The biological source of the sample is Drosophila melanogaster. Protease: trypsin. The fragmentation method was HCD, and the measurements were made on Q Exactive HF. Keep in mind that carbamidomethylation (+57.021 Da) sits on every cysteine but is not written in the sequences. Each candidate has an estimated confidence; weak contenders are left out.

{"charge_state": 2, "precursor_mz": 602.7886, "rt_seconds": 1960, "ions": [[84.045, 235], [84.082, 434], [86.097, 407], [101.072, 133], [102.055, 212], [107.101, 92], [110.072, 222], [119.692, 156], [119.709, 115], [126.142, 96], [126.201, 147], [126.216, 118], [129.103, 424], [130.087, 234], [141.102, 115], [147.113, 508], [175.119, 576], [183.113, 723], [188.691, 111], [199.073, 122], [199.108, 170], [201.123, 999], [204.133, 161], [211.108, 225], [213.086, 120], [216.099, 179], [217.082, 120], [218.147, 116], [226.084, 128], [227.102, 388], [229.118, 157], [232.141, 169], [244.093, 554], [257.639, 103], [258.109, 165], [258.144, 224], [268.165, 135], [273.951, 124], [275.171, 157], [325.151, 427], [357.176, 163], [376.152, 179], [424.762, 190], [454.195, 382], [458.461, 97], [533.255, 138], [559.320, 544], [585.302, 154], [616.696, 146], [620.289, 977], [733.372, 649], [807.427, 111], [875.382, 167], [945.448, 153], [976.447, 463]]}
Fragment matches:
84.045	immonium E-H2O
84.082	immonium K-NH3
86.097	immonium L/I
101.072	immonium Q
102.055	a1
129.103	y1-H2O
130.087	y1-NH3
147.113	y1
199.073	internal SE-H2O
201.123	a2
211.108	b2-H2O
216.099	internal NE-CO
217.082	internal SE
226.084	internal NE-H2O
229.118	b2
244.093	internal NE
258.109	internal EQ
258.144	y2-NH3
275.171	y2
325.151	b3-H2O
357.176	internal NEL
454.195	b4-H2O
533.255	y4
620.289	y5
733.372	y6
Interpretation: EVNELSEEQK, probability 0.99
Chemical formula: C49H81N13O22 | Calculated mass: 1203.5619 Da | Bond coverage: 6 of 9 | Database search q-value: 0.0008 | Neutral mass: 1203.563 Da